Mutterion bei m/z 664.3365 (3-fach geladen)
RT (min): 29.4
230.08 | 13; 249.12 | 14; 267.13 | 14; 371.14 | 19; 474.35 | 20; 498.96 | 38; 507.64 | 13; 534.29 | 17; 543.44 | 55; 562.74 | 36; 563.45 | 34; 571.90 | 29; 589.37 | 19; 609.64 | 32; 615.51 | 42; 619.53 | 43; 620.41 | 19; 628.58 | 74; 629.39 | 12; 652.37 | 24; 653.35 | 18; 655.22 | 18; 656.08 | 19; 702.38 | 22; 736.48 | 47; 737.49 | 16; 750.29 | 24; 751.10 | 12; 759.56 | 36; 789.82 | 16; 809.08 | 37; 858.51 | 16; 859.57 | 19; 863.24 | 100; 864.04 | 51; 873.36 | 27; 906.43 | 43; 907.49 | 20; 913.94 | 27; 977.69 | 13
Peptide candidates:
* EHPGHLSQQAGLFDVKVE	high, 99%
Modified residues: none
Formula: C88H135N25O28
Monoisotopic mass: 1989.9908 Da
Mass error: -1.6 ppm
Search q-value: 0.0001
Source protein: ATP synthase subunit p18, mitochondrial (Tb427.05.1710, P0DPG4)
Position in protein: 171-188
Taxon: Trypanosoma brucei
Observed mass: 1989.988 Da
Stretches of unproven order: E1-H2, P3-Q9, V17-E18
Peaks accounted for: y4 (474.35), y5 (589.37), y6 (736.48), y8 (906.43), y9 (977.69), y16^2 (863.24), b2 (267.13), b9^2 (507.64), b11^2 (571.90), b12^2 (628.58), b14^2 (759.56), b15^2 (809.08), b16^2 (873.36), b2-H2O (249.12), b9-H2O^2 (498.96), b12-H2O^2 (619.53), a8 (858.51), b10^2 or y15^3 (543.44), y6 13C (737.49), y8 13C (907.49)

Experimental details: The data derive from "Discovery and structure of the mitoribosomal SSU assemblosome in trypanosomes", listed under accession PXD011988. The sample originates from Trypanosoma brucei brucei TREU927. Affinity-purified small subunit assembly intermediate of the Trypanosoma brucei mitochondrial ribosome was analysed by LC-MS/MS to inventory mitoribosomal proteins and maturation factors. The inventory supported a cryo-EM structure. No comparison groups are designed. Experimental condition: strain: TREU927; material: affinity-purified mitoribosomal small subunit assembly intermediate. The digest was prepared with trypsin. These spectra were measured on LTQ Orbitrap Elite. Fragment tolerance: 0.5 m/z.